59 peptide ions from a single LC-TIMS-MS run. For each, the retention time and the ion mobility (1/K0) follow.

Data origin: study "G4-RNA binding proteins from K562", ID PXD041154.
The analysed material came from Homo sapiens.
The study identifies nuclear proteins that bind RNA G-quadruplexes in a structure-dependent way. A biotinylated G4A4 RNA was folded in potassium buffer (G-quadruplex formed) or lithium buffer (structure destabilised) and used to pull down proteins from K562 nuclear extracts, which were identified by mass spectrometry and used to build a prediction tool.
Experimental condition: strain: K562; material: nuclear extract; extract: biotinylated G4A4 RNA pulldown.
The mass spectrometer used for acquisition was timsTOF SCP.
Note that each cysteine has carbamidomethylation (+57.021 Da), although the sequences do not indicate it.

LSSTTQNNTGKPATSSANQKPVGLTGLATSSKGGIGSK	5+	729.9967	16.6	0.992
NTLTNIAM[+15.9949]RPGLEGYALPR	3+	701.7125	28.6	0.959
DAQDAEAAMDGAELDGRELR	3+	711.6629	25.3	0.962
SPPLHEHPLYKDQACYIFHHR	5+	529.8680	17.8	0.847
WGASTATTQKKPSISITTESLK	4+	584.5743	20.4	0.898
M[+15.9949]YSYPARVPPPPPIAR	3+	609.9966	21.7	0.894
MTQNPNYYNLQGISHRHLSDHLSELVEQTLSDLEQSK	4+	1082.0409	42.1	1.010
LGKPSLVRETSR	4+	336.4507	11.2	0.713
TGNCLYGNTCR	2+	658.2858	14.0	0.919
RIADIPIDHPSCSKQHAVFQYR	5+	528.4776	18.7	0.884
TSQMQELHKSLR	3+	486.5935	12.7	0.787
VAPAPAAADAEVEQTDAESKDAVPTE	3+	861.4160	22.5	1.019
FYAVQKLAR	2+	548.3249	18.0	0.892
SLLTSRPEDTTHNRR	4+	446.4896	10.9	0.709
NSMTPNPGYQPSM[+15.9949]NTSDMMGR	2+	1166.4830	21.3	1.168
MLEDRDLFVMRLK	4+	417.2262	29.0	0.741
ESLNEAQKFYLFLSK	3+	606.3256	36.4	0.834
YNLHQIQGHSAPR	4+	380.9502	13.4	0.722
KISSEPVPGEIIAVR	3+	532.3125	23.1	0.846
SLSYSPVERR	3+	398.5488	14.4	0.716
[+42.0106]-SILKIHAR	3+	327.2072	19.2	0.680
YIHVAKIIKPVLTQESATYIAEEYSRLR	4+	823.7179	32.1	1.097
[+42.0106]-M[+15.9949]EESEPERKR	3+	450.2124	6.5	0.705
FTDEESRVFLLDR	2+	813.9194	28.4	1.071
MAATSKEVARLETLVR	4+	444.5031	26.0	0.791
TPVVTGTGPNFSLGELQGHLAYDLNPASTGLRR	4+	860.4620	35.7	1.058
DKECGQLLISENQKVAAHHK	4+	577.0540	13.7	0.829
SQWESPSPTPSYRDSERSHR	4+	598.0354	13.7	0.825
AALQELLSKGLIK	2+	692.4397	32.8	1.038
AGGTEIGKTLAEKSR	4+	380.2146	13.1	0.757
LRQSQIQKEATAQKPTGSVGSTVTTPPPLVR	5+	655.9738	18.5	0.979
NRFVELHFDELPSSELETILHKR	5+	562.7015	34.0	0.821
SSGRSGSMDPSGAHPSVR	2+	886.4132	9.4	1.026
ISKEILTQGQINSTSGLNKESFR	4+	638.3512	21.7	0.930
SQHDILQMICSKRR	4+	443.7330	20.8	0.714
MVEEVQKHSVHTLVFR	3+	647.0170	17.6	0.909
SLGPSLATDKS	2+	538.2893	17.0	0.827
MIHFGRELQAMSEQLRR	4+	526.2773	28.5	0.806
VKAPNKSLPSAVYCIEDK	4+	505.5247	20.1	0.829
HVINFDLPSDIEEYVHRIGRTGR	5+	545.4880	36.6	0.821
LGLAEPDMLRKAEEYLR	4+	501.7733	35.6	0.829
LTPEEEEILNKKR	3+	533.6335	16.8	0.795
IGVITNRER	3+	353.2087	11.5	0.675
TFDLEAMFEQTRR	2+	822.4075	36.2	1.103
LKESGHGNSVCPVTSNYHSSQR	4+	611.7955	9.9	0.877
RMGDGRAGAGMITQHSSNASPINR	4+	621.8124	14.4	0.924
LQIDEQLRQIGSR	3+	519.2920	24.1	0.786
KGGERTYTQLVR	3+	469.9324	12.8	0.783
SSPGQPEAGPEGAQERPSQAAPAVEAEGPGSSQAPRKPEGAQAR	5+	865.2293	14.5	1.032
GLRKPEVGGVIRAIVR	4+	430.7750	22.2	0.761
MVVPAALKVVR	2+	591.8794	23.8	0.945
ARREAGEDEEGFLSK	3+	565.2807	14.4	0.822
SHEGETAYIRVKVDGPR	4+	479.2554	15.5	0.800
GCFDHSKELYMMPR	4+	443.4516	21.7	0.751
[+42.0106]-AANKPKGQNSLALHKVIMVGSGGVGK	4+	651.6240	19.2	0.943
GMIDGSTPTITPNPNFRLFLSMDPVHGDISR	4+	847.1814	40.1	1.012
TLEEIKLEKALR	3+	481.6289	20.8	0.821
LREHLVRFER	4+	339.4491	13.6	0.690
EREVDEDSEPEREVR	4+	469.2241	10.7	0.798